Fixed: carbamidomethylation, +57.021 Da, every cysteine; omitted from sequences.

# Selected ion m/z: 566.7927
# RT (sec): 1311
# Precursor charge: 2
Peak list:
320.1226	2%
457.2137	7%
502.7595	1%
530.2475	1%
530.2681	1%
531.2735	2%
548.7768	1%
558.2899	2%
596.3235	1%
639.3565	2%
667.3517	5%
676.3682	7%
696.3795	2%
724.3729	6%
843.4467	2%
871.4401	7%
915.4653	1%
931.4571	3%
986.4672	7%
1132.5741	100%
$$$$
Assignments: y6 at 676.3682, y9^2 +GRD at 502.7595, y10^2 +G at 531.2735, b5 at 457.2137, b7 +PL at 667.3517, b8 +G at 724.3729, b9 +F at 871.4401, b10 +D at 986.4672, a7 at 639.3565, a8 at 696.3795, a9 at 843.4467, parent at 1132.5741, int GFD at 320.1226
Proposed peptide: AGGRDPLGFDK
Certainty: 99%
Modifications: none; Elemental formula: C49H77N15O16; Calculated mass: 1131.5673 Da; Error: +3.2 ppm; Matched intensity: 93%; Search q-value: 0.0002; Protein's organism: Caulobacter vibrioides; Observed mass: 1131.571 Da; Order not shown by the fragments: G3-D5, P6-L7

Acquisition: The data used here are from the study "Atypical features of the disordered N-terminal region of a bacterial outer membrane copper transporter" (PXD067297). The origin of the sample is Caulobacter vibrioides NA1000. Sample details: strain: NA1000; medium: PYE. The protease here was trypsin. Instrument of acquisition: timsTOF Pro.